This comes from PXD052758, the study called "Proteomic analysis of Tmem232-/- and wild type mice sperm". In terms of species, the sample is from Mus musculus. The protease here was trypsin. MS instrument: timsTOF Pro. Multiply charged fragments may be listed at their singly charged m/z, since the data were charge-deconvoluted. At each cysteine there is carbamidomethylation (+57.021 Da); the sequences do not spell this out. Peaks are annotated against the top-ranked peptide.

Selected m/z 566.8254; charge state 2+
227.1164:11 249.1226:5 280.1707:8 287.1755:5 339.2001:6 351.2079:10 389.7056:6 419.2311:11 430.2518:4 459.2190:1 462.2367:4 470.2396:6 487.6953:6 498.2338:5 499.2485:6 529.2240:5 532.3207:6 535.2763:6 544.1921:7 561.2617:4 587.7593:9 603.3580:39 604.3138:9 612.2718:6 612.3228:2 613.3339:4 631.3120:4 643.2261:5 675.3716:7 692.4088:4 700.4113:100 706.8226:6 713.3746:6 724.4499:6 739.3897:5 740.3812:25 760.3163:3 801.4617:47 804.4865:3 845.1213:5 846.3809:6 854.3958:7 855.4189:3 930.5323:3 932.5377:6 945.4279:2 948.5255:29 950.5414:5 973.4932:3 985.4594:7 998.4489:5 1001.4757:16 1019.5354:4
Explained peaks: 532.3207 -> y4, 603.3580 -> y5, 700.4113 -> y6, 801.4617 -> y7, 948.5255 -> y8, 249.1226 -> FT internal
Proposed sequence: ALFTPALFPR
ID confidence: confident
Other possibilities: none in contention
Modified residues: none; Precursor mass error: -6.9 ppm; Cleavages seen: 5 of 9; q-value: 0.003; Species: Mus musculus; Observed mass: 1131.636 Da; Peptide ends: one end was not made by the enzyme; Residues the ladder does not order: A1-L2, L7-R10